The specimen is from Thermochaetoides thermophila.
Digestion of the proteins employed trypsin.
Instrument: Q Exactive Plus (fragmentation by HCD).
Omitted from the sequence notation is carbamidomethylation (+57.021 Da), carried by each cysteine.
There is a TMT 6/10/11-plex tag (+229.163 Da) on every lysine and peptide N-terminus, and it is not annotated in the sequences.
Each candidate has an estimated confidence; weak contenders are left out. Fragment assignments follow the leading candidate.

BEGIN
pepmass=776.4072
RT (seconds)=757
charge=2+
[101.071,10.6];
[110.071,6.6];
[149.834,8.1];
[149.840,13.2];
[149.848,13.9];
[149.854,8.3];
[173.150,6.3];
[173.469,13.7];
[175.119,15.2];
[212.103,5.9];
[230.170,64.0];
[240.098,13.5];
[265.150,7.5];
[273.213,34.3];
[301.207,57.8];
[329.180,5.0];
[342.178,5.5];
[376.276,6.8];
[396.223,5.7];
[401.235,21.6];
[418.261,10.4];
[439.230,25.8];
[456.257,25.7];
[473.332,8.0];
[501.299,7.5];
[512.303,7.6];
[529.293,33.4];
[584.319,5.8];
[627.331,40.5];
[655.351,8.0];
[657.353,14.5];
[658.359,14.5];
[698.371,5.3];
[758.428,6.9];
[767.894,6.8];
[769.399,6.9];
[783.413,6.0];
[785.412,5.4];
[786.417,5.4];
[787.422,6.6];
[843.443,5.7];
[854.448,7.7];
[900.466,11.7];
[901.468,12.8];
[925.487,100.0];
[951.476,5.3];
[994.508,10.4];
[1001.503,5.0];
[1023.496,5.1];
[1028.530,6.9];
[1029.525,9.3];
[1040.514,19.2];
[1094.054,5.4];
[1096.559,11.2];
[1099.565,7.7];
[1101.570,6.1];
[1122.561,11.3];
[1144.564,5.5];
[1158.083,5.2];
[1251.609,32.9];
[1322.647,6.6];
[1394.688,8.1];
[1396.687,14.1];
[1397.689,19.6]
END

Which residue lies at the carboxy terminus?
Arginine, written R.

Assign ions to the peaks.
101.071: immonium Q, 175.119: y1, 212.103: int(PN), 230.170: tag ion, 273.213: a1, 301.207: b1, 342.178: y3-NH3, 439.230: y4-NH3, 456.257: y4, 512.303: b3, 584.319: y5, 627.331: b4, 655.351: y6, 698.371: b5, 767.894: precursor-NH3++, 769.399: b6, 783.413: y7, 854.448: y8, 925.487: y9, 951.476: b8-NH3, 1023.496: y10-NH3, 1040.514: y10, 1096.559: b9, 1251.609: y12

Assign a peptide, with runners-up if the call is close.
{"APNN(+0.98)AAQAQPPSR": "secure"}

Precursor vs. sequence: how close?
theoretical_mz=776.4075; error=-0.4 ppm.

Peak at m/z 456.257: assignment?
That peak, m/z 456.257, is y4: the last 4 residues (PPSR), charge 1+.